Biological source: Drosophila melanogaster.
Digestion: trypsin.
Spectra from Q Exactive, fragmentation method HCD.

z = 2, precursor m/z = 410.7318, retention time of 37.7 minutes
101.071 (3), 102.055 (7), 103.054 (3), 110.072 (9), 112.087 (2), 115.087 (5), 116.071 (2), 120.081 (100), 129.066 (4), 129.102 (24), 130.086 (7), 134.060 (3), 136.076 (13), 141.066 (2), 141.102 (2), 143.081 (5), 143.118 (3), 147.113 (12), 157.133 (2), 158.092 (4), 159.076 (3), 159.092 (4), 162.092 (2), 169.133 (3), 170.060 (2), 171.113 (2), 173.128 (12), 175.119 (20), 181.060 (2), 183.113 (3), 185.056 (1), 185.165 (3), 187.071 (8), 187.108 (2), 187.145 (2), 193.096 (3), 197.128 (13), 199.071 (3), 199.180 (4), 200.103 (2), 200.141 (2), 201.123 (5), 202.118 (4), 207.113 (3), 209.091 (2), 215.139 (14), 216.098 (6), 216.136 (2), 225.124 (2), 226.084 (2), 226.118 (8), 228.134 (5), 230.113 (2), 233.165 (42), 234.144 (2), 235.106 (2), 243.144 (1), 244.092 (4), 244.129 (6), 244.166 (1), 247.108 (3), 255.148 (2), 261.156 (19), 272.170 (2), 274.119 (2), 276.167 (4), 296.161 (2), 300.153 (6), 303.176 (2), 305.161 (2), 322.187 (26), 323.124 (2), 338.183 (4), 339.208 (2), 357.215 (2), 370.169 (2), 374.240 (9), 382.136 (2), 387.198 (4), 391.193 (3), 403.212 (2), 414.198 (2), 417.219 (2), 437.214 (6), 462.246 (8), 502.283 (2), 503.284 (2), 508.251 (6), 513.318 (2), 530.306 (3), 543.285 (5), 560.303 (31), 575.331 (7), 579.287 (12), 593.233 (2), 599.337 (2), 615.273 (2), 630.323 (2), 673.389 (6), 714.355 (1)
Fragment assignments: [(147.113, "y1"), (374.240, "y3"), (503.284, "y4"), (673.389, "y6"), (261.156, "b2"), (560.303, "b5"), (129.102, "y1-H2O"), (130.086, "y1-NH3"), (244.129, "y2-NH3"), (357.215, "y3-NH3"), (243.144, "y4-H2O^2"), (543.285, "y5-NH3"), (233.165, "a2"), (300.153, "int. IGE"), (414.198, "int. GELN"), (102.055, "Imm-E"), (120.081, "Imm-F")]
First choice: FIGELNK, probability 99%
Modified residues: none; Precursor mass error: -0.0 ppm; Backbone bonds with an ion: 6 of 6; Precursor neutral mass: 819.449 Da; Residues whose order the peaks leave open: none